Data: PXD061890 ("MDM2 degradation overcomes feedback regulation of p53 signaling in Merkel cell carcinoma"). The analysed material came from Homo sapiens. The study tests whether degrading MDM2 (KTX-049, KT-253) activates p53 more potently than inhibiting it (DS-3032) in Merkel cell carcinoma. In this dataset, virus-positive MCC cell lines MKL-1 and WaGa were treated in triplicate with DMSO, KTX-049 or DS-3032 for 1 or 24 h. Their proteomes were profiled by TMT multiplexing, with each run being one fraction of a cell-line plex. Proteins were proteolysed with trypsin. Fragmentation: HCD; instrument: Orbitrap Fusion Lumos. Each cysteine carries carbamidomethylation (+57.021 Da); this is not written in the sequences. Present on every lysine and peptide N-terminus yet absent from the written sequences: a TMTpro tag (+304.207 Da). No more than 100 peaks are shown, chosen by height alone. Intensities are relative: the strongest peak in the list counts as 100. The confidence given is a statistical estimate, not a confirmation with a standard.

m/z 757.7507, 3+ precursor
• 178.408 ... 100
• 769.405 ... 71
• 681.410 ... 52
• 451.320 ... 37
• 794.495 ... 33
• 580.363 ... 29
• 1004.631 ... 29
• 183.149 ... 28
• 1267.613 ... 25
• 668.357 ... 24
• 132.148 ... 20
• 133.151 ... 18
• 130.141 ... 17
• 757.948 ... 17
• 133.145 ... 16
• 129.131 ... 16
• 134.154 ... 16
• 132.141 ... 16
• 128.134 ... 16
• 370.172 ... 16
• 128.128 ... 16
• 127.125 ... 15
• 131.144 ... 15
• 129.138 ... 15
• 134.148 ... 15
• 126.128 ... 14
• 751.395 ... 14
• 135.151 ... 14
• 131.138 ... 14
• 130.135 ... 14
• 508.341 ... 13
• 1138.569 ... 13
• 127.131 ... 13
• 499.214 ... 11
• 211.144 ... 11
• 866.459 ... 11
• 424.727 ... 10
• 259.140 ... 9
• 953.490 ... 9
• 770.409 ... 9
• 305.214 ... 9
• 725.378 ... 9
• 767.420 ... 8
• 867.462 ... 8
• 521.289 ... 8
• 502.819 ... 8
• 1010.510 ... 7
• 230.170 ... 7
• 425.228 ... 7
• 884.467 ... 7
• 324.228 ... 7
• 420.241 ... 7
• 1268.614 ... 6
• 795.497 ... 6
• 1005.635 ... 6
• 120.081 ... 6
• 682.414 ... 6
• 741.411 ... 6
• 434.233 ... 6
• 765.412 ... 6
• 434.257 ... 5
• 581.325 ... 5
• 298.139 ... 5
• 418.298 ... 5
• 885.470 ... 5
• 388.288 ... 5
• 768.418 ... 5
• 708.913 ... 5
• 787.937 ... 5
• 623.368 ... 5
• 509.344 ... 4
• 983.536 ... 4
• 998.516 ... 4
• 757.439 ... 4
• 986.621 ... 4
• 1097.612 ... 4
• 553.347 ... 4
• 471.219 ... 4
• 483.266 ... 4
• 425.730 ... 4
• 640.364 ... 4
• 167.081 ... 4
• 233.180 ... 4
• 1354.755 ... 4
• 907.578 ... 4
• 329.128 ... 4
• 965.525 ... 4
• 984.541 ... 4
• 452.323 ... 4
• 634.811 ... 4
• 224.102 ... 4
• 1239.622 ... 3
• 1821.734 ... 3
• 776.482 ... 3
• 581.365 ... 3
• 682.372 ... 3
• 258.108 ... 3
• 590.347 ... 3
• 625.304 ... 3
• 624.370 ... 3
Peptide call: DTFTPSGQEPILTEK
Chance of being right: 99%
Mass error: +0.5 ppm
Explained intensity: 71%
Backbone bonds with an ion: 14 of 14
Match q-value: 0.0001
From protein: Microtubule-associated protein 2 (MAP2, P11137)
Location: 424-438
Peak assignments:
b4: 769.41
y3: 681.41
y1: 451.32
y4: 794.50
y2: 580.36
y6: 1004.63
int(PI-CO): 183.15
b9: 1267.61
b3: 668.36
reporter: 132.15
reporter: 133.15
reporter: 130.14
reporter: 133.15
reporter: 129.13
reporter: 134.15
reporter: 132.14
reporter: 128.13
int(PSGQ): 370.17
reporter: 128.13
reporter: 127.13
reporter: 131.14
reporter: 129.14
reporter: 134.15
reporter: 126.13
b4-H2O: 751.40
reporter: 135.15
reporter: 131.14
reporter: 130.14
b8: 1138.57
reporter: 127.13
int(PSGQE): 499.21
int(PI): 211.14
b5: 866.46
b6: 953.49
b4 M+1: 770.41
intact tag: 305.21
b5 M+1: 867.46
b2: 521.29
y6++: 502.82
b7: 1010.51
int(PIL): 324.23
b1: 420.24
b9 M+1: 1268.61
y4 M+1: 795.50
y6 M+1: 1005.64
imm(F): 120.08
y3 M+1: 682.41
a4: 741.41
y6-H2O: 986.62
a3: 640.36
y5: 907.58
y1 M+1: 452.32
a9: 1239.62
y4-H2O: 776.48
y2 M+1: 581.37
int(QE): 258.11